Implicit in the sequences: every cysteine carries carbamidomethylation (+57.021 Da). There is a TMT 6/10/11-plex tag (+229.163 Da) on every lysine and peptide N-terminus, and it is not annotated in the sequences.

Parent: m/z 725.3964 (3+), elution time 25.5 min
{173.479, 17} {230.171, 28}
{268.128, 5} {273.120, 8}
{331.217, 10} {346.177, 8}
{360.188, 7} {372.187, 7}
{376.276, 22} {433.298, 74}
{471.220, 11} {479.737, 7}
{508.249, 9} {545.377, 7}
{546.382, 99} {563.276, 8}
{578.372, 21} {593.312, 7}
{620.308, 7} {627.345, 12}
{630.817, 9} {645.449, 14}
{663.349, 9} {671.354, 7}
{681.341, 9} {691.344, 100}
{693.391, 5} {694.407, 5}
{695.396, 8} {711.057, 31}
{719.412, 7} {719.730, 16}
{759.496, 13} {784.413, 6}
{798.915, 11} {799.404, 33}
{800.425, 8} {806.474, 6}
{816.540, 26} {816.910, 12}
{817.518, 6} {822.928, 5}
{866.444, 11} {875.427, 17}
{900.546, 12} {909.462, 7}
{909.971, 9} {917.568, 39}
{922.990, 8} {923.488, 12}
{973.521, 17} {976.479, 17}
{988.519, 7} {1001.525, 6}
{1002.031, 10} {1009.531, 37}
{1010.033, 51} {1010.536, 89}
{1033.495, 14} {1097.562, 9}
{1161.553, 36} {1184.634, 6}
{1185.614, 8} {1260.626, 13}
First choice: no confident match
Neutral mass: 2173.167 Da

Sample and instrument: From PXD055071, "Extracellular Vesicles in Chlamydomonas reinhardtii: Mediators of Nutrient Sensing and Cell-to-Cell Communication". Organism of origin: Chlamydomonas reinhardtii. Sample details: material: extracellular vesicles from culture medium. Cleaved with trypsin. The peptide ions were fragmented by HCD; the mass spectrometer was Orbitrap Fusion.